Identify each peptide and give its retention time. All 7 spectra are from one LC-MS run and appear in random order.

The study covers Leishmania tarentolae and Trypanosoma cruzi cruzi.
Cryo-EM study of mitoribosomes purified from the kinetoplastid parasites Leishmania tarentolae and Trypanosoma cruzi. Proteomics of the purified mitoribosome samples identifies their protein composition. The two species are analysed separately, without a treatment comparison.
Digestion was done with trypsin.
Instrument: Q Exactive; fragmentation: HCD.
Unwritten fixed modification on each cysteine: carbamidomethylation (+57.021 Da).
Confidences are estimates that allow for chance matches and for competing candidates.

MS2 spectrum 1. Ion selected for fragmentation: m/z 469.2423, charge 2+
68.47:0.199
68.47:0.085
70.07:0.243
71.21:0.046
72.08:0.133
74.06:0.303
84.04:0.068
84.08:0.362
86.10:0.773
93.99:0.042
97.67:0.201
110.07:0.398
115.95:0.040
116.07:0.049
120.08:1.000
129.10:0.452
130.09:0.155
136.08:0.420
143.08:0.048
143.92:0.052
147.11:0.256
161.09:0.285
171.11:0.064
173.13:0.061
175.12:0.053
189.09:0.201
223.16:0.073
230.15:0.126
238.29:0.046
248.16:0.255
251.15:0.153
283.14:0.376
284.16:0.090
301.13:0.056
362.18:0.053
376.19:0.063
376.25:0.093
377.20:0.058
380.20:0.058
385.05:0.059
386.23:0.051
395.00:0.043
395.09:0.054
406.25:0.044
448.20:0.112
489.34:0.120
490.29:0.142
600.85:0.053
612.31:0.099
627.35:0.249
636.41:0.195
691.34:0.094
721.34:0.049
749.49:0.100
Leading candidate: FYHLETK
Confidence in the match: 0.99
Other contenders: -
What each peak is:
* 74.06 = immonium T
* 84.04 = immonium E-18
* 84.08 = immonium K-17
* 86.10 = immonium L/I
* 110.07 = immonium H
* 120.08 = immonium F
* 129.10 = y1-18
* 130.09 = y1-17
* 136.08 = immonium Y
* 147.11 = y1
* 223.16 = internal HL-28
* 230.15 = y2-18
* 248.16 = y2
* 251.15 = internal HL
* 283.14 = a2
* 301.13 = internal YH
* 377.20 = y3
* 448.20 = b3
* 490.29 = y4
* 627.35 = y5
Likely also present: TSLFLTKK (2+, m/z 469.29): b2 189.09, y3 376.25, y4 489.34, y5 636.41, y6 749.49
RT: 50.0 min

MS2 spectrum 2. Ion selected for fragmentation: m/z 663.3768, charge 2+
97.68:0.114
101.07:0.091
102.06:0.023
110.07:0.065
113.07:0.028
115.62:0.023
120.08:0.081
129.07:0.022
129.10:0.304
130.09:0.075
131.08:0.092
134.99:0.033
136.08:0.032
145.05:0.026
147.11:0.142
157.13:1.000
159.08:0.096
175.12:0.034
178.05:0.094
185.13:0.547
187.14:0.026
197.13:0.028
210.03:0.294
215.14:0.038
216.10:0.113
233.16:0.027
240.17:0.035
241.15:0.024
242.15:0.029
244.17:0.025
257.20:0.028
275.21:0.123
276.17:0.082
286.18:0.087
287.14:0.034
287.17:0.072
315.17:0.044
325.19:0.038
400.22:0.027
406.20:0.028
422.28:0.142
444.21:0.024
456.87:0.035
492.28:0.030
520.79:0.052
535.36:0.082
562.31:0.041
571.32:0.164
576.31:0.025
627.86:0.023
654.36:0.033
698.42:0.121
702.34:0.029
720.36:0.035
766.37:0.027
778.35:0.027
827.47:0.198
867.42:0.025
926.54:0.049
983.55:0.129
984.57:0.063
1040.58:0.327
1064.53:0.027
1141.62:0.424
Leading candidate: ALTGGVEYLFKK
Confidence in the match: 0.99
Other contenders: -
What each peak is:
* 102.06 = immonium E
* 120.08 = immonium F
* 129.10 = y1-18
* 130.09 = y1-17
* 131.08 = internal TG-28
* 136.08 = immonium Y
* 147.11 = y1
* 157.13 = a2
* 159.08 = internal TG
* 185.13 = b2
* 187.14 = internal LT-28
* 197.13 = internal LT-18
* 215.14 = internal LT
* 216.10 = internal TGG
* 257.20 = y2-18
* 275.21 = y2
* 276.17 = internal FK
* 286.18 = b3
* 315.17 = internal TGGV
* 325.19 = b4-18
* 400.22 = b5
* 406.20 = internal EYL
* 422.28 = y3
* 492.28 = y8^2
* 520.79 = y9^2
* 535.36 = y4
* 562.31 = y10-18^2
* 571.32 = y10^2
* 627.86 = y11^2
* 698.42 = y5
* 827.47 = y6
* 926.54 = y7
* 983.55 = y8
* 1040.58 = y9
* 1141.62 = y10
RT: 98.8 min

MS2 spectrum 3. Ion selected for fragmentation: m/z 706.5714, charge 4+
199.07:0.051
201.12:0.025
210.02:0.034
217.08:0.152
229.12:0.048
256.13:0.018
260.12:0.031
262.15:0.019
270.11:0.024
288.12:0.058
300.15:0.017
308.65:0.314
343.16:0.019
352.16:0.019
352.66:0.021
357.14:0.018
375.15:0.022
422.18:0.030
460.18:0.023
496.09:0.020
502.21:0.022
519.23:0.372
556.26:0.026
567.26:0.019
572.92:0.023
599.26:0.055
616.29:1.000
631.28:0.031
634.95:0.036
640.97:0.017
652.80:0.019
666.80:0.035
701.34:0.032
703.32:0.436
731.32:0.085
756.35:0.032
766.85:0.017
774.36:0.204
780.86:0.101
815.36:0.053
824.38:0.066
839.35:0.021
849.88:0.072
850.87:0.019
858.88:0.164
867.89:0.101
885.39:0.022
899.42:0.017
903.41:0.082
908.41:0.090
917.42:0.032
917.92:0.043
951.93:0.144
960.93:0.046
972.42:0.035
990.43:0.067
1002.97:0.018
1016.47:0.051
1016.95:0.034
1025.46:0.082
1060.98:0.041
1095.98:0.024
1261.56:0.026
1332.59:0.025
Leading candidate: LDAASHEDREHAEVSSVSEASPPCSR
Confidence in the match: 0.99
Other contenders: -
What each peak is:
* 199.07 = internal SE-18
* 201.12 = a2
* 217.08 = internal SE
* 229.12 = b2
* 256.13 = internal ASP
* 260.12 = y4^2
* 262.15 = y2
* 270.11 = internal SEA-18
* 288.12 = internal SEA
* 300.15 = b3
* 308.65 = y5^2
* 343.16 = y6-18^2
* 352.16 = y6^2
* 375.15 = internal SEAS
* 422.18 = y3
* 502.21 = y4-17
* 519.23 = y4
* 567.26 = y16^3
* 599.26 = y5-17
* 616.29 = y5
* 631.28 = b11^2
* 640.97 = b18^3
* 666.80 = b12^2
* 703.32 = y6
* 731.32 = b13^2
* 756.35 = y7-18
* 774.36 = y7
* 780.86 = b14^2
* 815.36 = b15-18^2
* 824.38 = b15^2
* 839.35 = b8
* 858.88 = b16-18^2
* 867.89 = b16^2
* 885.39 = y8-18
* 903.41 = y8
* 908.41 = b17-18^2
* 917.42 = b17^2
* 917.92 = b17^2+i
* 951.93 = b18-18^2
* 960.93 = b18^2
* 972.42 = y9-18
* 990.43 = y9
* 1016.47 = b19-18^2
* 1016.95 = b19-17^2
* 1025.46 = b19^2
* 1060.98 = b20^2
* 1095.98 = b21-17^2
* 1261.56 = b11
* 1332.59 = b12
RT: 59.2 min

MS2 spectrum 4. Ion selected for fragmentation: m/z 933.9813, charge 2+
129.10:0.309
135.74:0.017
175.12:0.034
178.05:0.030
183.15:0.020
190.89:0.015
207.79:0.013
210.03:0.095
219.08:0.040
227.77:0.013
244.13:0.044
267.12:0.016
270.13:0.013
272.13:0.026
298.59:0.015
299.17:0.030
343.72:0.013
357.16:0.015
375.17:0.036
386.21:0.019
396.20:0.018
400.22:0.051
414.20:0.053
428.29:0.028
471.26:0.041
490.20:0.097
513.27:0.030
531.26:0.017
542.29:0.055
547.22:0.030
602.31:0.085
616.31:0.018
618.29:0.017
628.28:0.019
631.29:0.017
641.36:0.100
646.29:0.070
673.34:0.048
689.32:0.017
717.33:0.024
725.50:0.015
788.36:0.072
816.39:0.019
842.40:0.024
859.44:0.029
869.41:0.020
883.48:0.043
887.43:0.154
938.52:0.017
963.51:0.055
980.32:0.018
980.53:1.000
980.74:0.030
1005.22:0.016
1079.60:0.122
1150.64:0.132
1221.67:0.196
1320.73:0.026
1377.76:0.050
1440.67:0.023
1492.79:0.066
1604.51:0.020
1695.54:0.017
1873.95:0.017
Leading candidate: DMKDGVAAVPPLAPSGWR
Confidence in the match: 0.98
Other contenders: -
What each peak is:
* 175.12 = y1
* 219.08 = a2
* 244.13 = internal KD
* 272.13 = internal DGV
* 299.17 = internal GVAA
* 357.16 = b3-18
* 375.17 = b3
* 400.22 = internal KDGV
* 490.20 = b4
* 547.22 = b5
* 602.31 = y5
* 618.29 = a6
* 628.28 = b6-18
* 646.29 = b6
* 673.34 = y6
* 717.33 = b7
* 788.36 = b8
* 859.44 = a9
* 869.41 = b9-18
* 883.48 = y8
* 887.43 = b9
* 963.51 = y9-17
* 980.53 = y9
* 1079.60 = y10
* 1150.64 = y11
* 1221.67 = y12
* 1320.73 = y13
* 1377.76 = y14
* 1492.79 = y15
RT: 114.2 min

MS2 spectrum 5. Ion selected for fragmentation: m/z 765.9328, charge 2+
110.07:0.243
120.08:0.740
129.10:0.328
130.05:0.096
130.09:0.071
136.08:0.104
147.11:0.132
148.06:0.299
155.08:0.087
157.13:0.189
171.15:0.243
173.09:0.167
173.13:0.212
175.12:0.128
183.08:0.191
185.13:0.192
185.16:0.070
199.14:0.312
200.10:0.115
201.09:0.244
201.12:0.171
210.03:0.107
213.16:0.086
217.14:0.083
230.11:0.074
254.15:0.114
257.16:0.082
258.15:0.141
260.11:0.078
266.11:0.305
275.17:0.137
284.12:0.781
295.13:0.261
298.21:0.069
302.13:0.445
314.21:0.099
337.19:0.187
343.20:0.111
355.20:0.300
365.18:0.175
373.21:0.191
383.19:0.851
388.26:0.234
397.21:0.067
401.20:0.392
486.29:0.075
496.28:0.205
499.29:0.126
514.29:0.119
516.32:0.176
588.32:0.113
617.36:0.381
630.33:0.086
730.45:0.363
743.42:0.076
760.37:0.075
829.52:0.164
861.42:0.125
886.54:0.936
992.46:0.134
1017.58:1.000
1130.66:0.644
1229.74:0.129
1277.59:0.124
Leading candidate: EATVIMGVLTQLQK
Confidence in the match: 0.99
Other contenders: -
What each peak is:
* 129.10 = y1-18
* 130.09 = y1-17
* 147.11 = y1
* 173.09 = a2
* 173.13 = internal TV-28
* 183.08 = b2-18
* 185.16 = internal VI-28
* 201.09 = b2
* 201.12 = internal TV
* 213.16 = internal VI
* 230.11 = internal TQ
* 257.16 = y2-18
* 258.15 = y2-17
* 275.17 = y2
* 284.12 = b3-18
* 302.13 = b3
* 314.21 = internal TVI
* 343.20 = internal LTQ
* 373.21 = a4
* 383.19 = b4-18
* 388.26 = y3
* 401.20 = b4
* 486.29 = a5
* 496.28 = b5-18
* 499.29 = y4-17
* 514.29 = b5
* 516.32 = y4
* 617.36 = y5
* 730.45 = y6
* 829.52 = y7
* 886.54 = y8
* 1017.58 = y9
* 1130.66 = y10
* 1229.74 = y11
RT: 134.2 min

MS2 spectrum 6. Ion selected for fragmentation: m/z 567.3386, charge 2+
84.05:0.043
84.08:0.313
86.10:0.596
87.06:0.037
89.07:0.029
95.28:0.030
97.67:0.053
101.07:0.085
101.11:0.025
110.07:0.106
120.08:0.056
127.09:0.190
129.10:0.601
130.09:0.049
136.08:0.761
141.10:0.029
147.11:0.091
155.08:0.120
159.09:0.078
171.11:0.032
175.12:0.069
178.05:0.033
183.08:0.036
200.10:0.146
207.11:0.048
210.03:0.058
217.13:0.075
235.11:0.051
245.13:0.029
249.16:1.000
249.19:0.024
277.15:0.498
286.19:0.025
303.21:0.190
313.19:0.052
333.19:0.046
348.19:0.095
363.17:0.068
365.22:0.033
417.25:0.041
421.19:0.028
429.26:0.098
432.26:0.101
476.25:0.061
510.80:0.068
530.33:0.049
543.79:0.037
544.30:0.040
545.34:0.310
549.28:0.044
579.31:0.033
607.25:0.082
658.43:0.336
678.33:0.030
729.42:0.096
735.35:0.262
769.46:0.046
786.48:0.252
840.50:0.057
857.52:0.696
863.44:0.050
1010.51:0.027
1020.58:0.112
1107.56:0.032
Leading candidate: LYAQILERK
Confidence in the match: 0.99
Other contenders: -
What each peak is:
* 84.05 = immonium E-18
* 84.08 = immonium K-17
* 86.10 = immonium L/I
* 101.07 = immonium Q
* 101.11 = immonium K
* 129.10 = y1-18
* 130.09 = y1-17
* 136.08 = immonium Y
* 147.11 = y1
* 200.10 = internal AQ
* 207.11 = internal YA-28
* 235.11 = internal YA
* 249.16 = a2
* 277.15 = b2
* 286.19 = y2-17
* 303.21 = y2
* 313.19 = internal AQI
* 348.19 = b3
* 363.17 = internal YAQ
* 429.26 = y7^2
* 432.26 = y3
* 476.25 = b4
* 510.80 = y8^2
* 545.34 = y4
* 658.43 = y5
* 769.46 = y6-17
* 786.48 = y6
* 857.52 = y7
* 1020.58 = y8
RT: 69.1 min

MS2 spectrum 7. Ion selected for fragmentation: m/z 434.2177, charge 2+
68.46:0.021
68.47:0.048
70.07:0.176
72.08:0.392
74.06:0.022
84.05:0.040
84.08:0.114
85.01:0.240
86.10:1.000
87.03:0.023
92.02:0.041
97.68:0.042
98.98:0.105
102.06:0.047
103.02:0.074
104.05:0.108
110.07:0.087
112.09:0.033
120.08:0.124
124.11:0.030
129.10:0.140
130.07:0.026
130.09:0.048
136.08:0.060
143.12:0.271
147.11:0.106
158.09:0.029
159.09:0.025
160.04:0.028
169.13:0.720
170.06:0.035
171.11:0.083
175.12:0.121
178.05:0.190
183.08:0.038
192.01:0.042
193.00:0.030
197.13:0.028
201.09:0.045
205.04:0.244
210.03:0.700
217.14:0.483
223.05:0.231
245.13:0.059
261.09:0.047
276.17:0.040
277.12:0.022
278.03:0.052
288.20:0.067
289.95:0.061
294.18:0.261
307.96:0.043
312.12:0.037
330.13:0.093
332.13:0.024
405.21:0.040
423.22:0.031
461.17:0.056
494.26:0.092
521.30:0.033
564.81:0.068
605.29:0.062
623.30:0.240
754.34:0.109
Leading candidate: LMEAEFK
Confidence in the match: 0.99
Other contenders: -
What each peak is:
* 84.05 = immonium E-18
* 84.08 = immonium K-17
* 86.10 = immonium L/I
* 102.06 = immonium E
* 104.05 = immonium M
* 120.08 = immonium F
* 129.10 = y1-18
* 130.09 = y1-17
* 147.11 = y1
* 217.14 = a2
* 245.13 = b2
* 276.17 = y2-18
* 294.18 = y2
* 312.12 = internal EAE-18
* 330.13 = internal EAE
* 332.13 = internal MEA
* 405.21 = y3-18
* 423.22 = y3
* 461.17 = internal MEAE
* 494.26 = y4
* 605.29 = y5-18
* 623.30 = y5
* 754.34 = y6
RT: 64.5 min